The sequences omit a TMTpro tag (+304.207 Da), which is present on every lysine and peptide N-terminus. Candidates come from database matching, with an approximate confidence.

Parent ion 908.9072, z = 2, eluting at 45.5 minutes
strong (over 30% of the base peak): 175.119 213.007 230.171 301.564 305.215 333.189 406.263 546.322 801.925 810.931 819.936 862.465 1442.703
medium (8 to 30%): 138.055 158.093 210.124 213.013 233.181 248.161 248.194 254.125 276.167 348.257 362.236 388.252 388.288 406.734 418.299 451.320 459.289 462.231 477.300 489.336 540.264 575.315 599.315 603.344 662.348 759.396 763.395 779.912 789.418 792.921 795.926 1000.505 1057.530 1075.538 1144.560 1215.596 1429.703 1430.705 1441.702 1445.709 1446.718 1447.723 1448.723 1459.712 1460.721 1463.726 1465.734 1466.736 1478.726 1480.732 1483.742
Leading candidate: TAS[Phospho]GSS[Phospho]VTSLEGTR (60%); or TAS[Phospho]GS[Phospho]SVTSLEGTR (35%)
Ion assignments (best match): 333.189: y3 | 175.119: y1 | 406.263: b1 | 305.215: tag ion | 546.322: b3-H3PO4 | 862.465: y8 | 477.300: b2 | 662.348: y6 | 763.395: y7 | 1075.538: y11-H3PO4 | 462.231: y4 | 603.344: b4-H3PO4 | 158.093: y1-NH3 | 276.167: y2 | 575.315: y5 | 459.289: b2-H2O

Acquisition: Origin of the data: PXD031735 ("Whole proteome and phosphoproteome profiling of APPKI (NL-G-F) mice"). The sample under study is from Mus musculus. Conditions of this sample: material: brain. Peptides were produced with trypsin as the protease. Precursors were fragmented using HCD; instrument: Q Exactive HF.